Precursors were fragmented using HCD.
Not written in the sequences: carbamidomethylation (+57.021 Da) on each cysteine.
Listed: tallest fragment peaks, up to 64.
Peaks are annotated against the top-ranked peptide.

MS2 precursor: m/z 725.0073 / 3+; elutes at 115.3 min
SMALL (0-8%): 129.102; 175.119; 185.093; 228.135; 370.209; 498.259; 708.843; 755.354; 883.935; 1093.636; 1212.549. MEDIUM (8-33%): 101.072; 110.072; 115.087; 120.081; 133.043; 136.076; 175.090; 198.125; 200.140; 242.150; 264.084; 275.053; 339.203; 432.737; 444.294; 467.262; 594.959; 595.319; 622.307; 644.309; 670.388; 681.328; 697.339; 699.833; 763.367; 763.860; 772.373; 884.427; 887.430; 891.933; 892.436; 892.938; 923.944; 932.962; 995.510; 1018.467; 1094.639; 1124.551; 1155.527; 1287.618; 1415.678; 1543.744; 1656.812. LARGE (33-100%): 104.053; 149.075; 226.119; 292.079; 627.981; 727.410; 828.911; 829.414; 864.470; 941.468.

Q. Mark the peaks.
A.
mz,ion
444.294,y4
670.388,y6 +PE
727.410,y7 +G
864.470,y8 +H
432.737,y8²⁺
995.510,y9 +M
498.259,y9²⁺
1124.551,y10 +E
1287.618,y11 +Y
644.309,y11²⁺
1415.678,y12 +Q
1543.744,y13 +Q
772.373,y13²⁺
1656.812,y14 +L
828.911,y14²⁺
892.938,y15²⁺ +Q
941.468,y16²⁺ +P
627.981,y16³⁺
681.328,y17³⁺ +C
292.079,b2 +MC
699.833,y12-NH3²⁺
763.367,y13-H2O²⁺
763.860,y13-NH3²⁺
883.935,y15-H2O²⁺
884.427,y15-NH3²⁺
932.962,y16-NH3²⁺
264.084,a2
198.125,internal PQ-CO
226.119,internal PQ
242.150,internal QL
339.203,internal PQL
370.209,internal QLQ
467.262,internal PQLQ
595.319,internal PQLQQ
101.072,imm Q
104.053,imm M
110.072,imm H
133.043,imm C(cam)
136.076,imm Y
829.414,y14²⁺ 13C

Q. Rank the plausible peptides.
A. {"MCPQLQQYEMHGPEGLRV": "firm, 99%"}